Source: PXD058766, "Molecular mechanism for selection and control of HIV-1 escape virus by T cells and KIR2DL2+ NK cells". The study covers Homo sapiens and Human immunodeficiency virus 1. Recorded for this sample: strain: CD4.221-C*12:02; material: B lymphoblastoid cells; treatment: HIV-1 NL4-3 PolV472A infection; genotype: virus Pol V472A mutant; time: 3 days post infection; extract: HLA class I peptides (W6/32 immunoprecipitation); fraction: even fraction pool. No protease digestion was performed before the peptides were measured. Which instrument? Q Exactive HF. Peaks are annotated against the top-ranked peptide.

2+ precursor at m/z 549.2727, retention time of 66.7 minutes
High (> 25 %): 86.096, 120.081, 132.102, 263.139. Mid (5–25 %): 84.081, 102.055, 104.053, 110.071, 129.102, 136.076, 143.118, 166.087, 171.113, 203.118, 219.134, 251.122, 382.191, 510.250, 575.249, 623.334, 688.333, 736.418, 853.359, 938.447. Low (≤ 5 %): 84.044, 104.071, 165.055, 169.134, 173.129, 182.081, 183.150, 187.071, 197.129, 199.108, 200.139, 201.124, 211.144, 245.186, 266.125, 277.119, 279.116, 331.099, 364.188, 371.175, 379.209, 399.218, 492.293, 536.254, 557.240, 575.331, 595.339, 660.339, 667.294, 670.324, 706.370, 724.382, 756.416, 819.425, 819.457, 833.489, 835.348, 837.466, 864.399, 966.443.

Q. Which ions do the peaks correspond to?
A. 132.102 is y1 +L | 245.186 is y2 +L | 819.425 is y7 | 279.116 is b2 +FM | 536.254 is b4 +KE | 667.294 is b5 +M | 853.359 is b7 +EG | 966.443 is b8 +L | 835.348 is b7-H2O | 251.122 is a2 | 938.447 is a8 | 143.118 is internal-GL-CO | 171.113 is internal-GL | 187.071 is internal-EG | 84.044 is Imm-E-H2O | 84.081 is Imm-K-NH3 | 86.096 is Imm-L/I | 102.055 is Imm-E | 104.053 is Imm-M | 120.081 is Imm-F

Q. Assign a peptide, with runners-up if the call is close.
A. FMKEMEGLL
ID confidence: 0.98

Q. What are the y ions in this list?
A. y1, y2 and y7.

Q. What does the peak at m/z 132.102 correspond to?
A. Peak m/z 132.102 -> y1: the last residue (L), charge 1+.

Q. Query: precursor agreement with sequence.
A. m/z (calc) = 549.2721; error = +1.1 ppm.